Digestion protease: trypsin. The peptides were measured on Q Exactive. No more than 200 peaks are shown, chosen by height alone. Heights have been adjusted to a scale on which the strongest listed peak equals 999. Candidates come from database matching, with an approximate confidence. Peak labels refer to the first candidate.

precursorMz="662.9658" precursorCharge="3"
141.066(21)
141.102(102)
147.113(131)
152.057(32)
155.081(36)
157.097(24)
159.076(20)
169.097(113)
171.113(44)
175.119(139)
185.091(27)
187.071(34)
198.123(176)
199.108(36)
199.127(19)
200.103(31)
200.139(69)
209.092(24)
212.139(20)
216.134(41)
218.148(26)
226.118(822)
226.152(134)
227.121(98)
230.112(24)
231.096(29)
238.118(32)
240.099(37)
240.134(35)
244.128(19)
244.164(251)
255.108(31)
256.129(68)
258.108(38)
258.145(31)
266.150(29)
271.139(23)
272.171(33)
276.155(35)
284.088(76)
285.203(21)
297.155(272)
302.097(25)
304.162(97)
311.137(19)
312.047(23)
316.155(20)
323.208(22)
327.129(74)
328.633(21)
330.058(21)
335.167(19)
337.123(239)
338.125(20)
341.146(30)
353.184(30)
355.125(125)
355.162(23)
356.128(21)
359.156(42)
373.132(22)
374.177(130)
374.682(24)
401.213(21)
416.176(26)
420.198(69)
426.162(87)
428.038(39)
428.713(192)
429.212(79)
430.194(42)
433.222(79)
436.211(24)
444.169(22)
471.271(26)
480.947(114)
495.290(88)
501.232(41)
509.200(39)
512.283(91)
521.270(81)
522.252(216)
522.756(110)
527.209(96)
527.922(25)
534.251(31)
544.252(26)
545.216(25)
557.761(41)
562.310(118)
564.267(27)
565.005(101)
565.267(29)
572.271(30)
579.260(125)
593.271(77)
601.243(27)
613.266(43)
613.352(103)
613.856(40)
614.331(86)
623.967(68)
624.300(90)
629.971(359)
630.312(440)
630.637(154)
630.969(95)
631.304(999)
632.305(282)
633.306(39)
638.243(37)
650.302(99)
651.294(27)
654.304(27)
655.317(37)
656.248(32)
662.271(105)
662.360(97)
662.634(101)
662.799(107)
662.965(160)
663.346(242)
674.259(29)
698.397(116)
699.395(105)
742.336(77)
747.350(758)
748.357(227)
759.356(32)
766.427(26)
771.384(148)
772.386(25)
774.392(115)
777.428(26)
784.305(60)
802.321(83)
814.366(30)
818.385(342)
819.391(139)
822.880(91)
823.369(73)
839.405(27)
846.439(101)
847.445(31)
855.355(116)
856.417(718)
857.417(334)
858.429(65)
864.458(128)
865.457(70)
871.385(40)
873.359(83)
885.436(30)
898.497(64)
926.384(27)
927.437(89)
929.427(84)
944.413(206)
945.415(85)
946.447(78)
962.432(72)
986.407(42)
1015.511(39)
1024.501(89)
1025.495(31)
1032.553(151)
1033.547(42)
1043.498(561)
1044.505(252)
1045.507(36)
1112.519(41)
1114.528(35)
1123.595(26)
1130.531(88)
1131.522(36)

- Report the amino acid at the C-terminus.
  K = lysine.

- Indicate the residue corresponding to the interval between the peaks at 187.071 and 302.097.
  Measured gap 115.026 versus residue mass 115.027: a match to aspartate (D).

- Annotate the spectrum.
  147.11 (y1), 276.16 (y2), 579.26 (y5), 650.30 (y6), 747.35 (y7), 374.18 (y7 2+), 818.39 (y8), 946.45 (y9), 1043.50 (y10), 522.25 (y10 2+), 1114.53 (y11), 557.76 (y11 2+), 929.43 (y19 2+), 187.07 (b2), 302.10 (b3), 373.13 (b4), 444.17 (b5), 545.22 (b6), 674.26 (b7), 802.32 (b8), 873.36 (b9), 258.15 (y2-H2O), 284.09 (b3-H2O), 355.13 (b4-H2O), 426.16 (b5-H2O), 527.21 (b6-H2O), 656.25 (b7-H2O), 784.31 (b8-H2O), 855.36 (b9-H2O), 926.38 (b10-H2O), 159.08 (a2), 416.18 (a5), 662.97 (prec 3+), 226.12 (AAT-H2O internal), 238.12 (PAS-H2O internal), 240.13 (AAP internal), 244.13 (AAT internal), 256.13 (PAS internal), 258.11 (DAA internal), 271.14 (QAA internal), 297.16 (APQ internal), 341.15 (TEQ-H2O internal), 359.16 (TEQ internal), 430.19 (ATEQ internal), 601.24 (PASSEE internal), 227.12 (AAT-H2O internal iso1), 356.13 (b4-H2O iso1), 374.68 (y7 2+ iso1), 522.76 (y10 2+ iso1), 748.36 (y7 iso1), 819.39 (y8 iso1), 1044.51 (y10 iso1), 1045.51 (y10 iso2)

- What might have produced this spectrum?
  EGDAATEQAAPQAPASSEEK
Probability correct: 0.99